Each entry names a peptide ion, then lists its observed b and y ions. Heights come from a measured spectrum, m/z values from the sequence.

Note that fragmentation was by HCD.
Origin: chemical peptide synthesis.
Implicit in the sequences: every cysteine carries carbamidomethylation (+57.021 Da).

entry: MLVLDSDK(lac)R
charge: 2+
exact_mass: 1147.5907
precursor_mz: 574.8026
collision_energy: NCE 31
moz: [175.1190, 245.1318, 344.2002, 375.2350, 403.2061, 457.2843, 490.2620, 572.3112, 577.2940, 659.3433, 692.3210, 805.4050, 904.4734, 1017.5575]
rel_int: [233, 999, 228, 355, 17, 11, 36, 12, 206, 2, 459, 596, 484, 65]
ann: ["y(1)", "b(2)", "b(3)", "y(2)", "y(6)^2+", "b(4)", "y(3)", "b(5)", "y(4)", "b(6)", "y(5)", "y(6)", "y(7)", "y(8)"]

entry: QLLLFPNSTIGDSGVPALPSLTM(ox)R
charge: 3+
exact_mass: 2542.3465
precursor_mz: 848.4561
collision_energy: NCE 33
moz: [175.1190, 212.1047, 242.1499, 355.2340, 360.6891, 423.2020, 468.3181, 501.2761, 615.3865, 623.3181, 720.3709, 833.4550, 904.4921, 1001.5448, 1014.5618, 1127.6459, 1157.6348, 1443.7478, 1542.8163]
rel_int: [182, 61, 363, 193, 115, 30, 106, 189, 152, 51, 746, 118, 88, 999, 30, 29, 25, 83, 29]
ann: ["y(1)", "y(3)^2+", "b(2)", "b(3)", "y(6)^2+", "y(3)", "b(4)", "y(9)^2+", "b(5)", "y(5)", "y(6)", "y(7)", "y(8)", "y(9)", "b(9)", "b(10)", "y(11)", "b(14)", "b(15)"]

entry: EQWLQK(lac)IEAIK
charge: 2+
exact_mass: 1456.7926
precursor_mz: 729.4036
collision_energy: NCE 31
moz: [147.1128, 258.1085, 260.1969, 331.2340, 444.1878, 451.2713, 557.2719, 573.3607, 685.3304, 773.4767, 885.4465, 901.5353, 1014.6194, 1200.6987]
rel_int: [859, 999, 105, 56, 248, 35, 27, 214, 297, 209, 79, 684, 252, 135]
ann: ["y(1)", "b(2)", "y(2)", "y(3)", "b(3)", "y(7)^2+", "b(4)", "y(5)", "b(5)", "y(6)", "b(6)", "y(7)", "y(8)", "y(9)"]

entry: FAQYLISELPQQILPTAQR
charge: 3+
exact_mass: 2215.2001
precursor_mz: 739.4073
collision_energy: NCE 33
moz: [175.1190, 219.1128, 286.6612, 303.1775, 343.2032, 347.1714, 374.2146, 475.2623, 510.2347, 572.3151, 576.3302, 623.3188, 632.8723, 685.3992, 736.4028, 798.4832, 823.4349, 926.5418, 952.4775, 1054.6003, 1065.5615, 1151.6531, 1264.7372, 1290.6729]
rel_int: [113, 58, 109, 16, 46, 176, 43, 57, 72, 999, 149, 138, 22, 581, 87, 411, 13, 285, 55, 78, 65, 316, 17, 12]
ann: ["y(1)", "b(2)", "y(5)^2+", "y(2)", "y(6)^2+", "b(3)", "y(3)", "y(4)", "b(4)", "y(5)", "y(10)^2+", "b(5)", "y(11)^2+", "y(6)", "b(6)", "y(7)", "b(7)", "y(8)", "b(8)", "y(9)", "b(9)", "y(10)", "y(11)", "b(11)"]

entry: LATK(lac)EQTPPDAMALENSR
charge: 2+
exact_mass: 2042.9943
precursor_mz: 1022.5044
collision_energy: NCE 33
moz: [175.1190, 185.1284, 262.1510, 600.7875, 618.3206, 689.3577, 891.4353, 941.4938, 1006.4622, 1103.5150, 1200.5677, 1301.6155, 1429.6740, 1558.7166]
rel_int: [159, 45, 42, 84, 47, 48, 200, 60, 71, 100, 999, 171, 61, 136]
ann: ["y(1)", "b(2)", "y(2)", "y(11)^2+", "y(5)", "y(6)", "y(8)", "b(8)", "y(9)", "y(10)", "y(11)", "y(12)", "y(13)", "y(14)"]

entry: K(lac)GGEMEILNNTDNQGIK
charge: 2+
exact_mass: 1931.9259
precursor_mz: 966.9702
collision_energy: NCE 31
moz: [147.1128, 258.1448, 260.1969, 315.1663, 317.2183, 444.2089, 445.2769, 559.3198, 575.2494, 674.3468, 704.2920, 745.3694, 775.3945, 817.3760, 837.3754, 838.4014, 866.9122, 889.4374, 930.4601, 1003.4803, 1116.5643, 1229.6484, 1358.6910, 1489.7316, 1618.7742, 1675.7955, 1732.8170]
rel_int: [274, 357, 37, 574, 323, 614, 93, 273, 242, 266, 369, 7, 388, 145, 44, 14, 82, 313, 8, 956, 999, 556, 289, 116, 11, 115, 106]
ann: ["y(1)", "b(2)", "y(2)", "b(3)", "y(3)", "b(4)", "y(4)", "y(5)", "b(5)", "y(6)", "b(6)", "y(13)^2+", "y(7)", "b(7)", "b(15)^2+", "y(15)^2+", "y(16)^2+", "y(8)", "b(8)", "y(9)", "y(10)", "y(11)", "y(12)", "y(13)", "y(14)", "y(15)", "y(16)"]

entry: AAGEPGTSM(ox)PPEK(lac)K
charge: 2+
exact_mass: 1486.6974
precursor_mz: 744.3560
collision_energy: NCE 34
moz: [143.0815, 147.1128, 200.1030, 347.2289, 426.1983, 483.2198, 671.2995, 671.3032]
rel_int: [16, 281, 999, 217, 150, 34, 32, 32]
ann: ["b(2)", "y(1)", "b(3)", "y(2)", "b(5)", "b(6)", "b(8)", "b(13)^2+"]

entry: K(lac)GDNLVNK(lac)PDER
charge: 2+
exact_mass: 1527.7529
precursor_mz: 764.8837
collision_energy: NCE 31
moz: [175.1190, 258.1448, 304.1616, 373.1718, 407.2087, 419.1885, 465.2380, 487.2147, 507.2667, 516.2413, 600.2988, 636.3149, 699.3672, 716.3574, 830.4003, 929.4687, 1013.5262, 1042.5527, 1156.5957, 1225.6060, 1271.6227, 1328.6440, 1354.6486]
rel_int: [370, 354, 837, 370, 33, 41, 760, 147, 23, 787, 321, 43, 171, 293, 999, 630, 34, 175, 91, 7, 69, 104, 17]
ann: ["y(1)", "b(2)", "y(2)", "b(3)", "b(7)^2+", "y(3)", "y(7)^2+", "b(4)", "b(8)^2+", "y(4)", "b(5)", "y(10)^2+", "b(6)", "y(5)", "y(6)", "y(7)", "b(8)", "y(8)", "y(9)", "b(10)", "y(10)", "y(11)", "b(11)"]

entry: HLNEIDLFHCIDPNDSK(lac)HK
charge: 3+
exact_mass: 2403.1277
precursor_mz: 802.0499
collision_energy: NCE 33
moz: [147.1128, 251.1503, 284.1717, 494.2358, 560.2827, 571.3198, 607.3198, 686.3468, 722.3468, 835.4308, 897.4424, 982.4993, 1012.4694, 1119.5582, 1125.5535]
rel_int: [294, 612, 216, 143, 199, 231, 70, 83, 186, 171, 999, 443, 282, 103, 266]
ann: ["y(1)", "b(2)", "y(2)", "b(4)", "b(9)^2+", "y(4)", "b(5)", "y(5)", "b(6)", "b(7)", "y(7)", "b(8)", "y(8)", "b(9)", "y(9)"]

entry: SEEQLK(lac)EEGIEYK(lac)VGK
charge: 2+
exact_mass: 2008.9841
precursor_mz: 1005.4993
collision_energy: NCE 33
moz: [147.1128, 204.1343, 217.0819, 303.2027, 346.1245, 474.1831, 503.3188, 587.2672, 666.3821, 787.3832, 795.4247, 908.5088, 916.4258, 965.5302, 1094.5729, 1223.6154, 1423.7314, 1536.8156]
rel_int: [297, 999, 724, 750, 489, 574, 697, 469, 507, 95, 430, 118, 90, 693, 508, 745, 637, 216]
ann: ["y(1)", "y(2)", "b(2)", "y(3)", "b(3)", "b(4)", "y(4)", "b(5)", "y(5)", "b(6)", "y(6)", "y(7)", "b(7)", "y(8)", "y(9)", "y(10)", "y(11)", "y(12)"]

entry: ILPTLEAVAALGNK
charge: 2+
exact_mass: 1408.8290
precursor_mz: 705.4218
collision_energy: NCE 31
moz: [227.1754, 261.1557, 318.1772, 431.2613, 502.2984, 573.3355, 592.3377, 672.4039, 743.4410, 872.4836, 985.5677, 1086.6154, 1183.6681]
rel_int: [522, 92, 449, 339, 363, 999, 620, 305, 838, 698, 576, 33, 517]
ann: ["b(2)", "y(2)", "y(3)", "y(4)", "y(5)", "y(6)", "y(12)^2+", "y(7)", "y(8)", "y(9)", "y(10)", "y(11)", "y(12)"]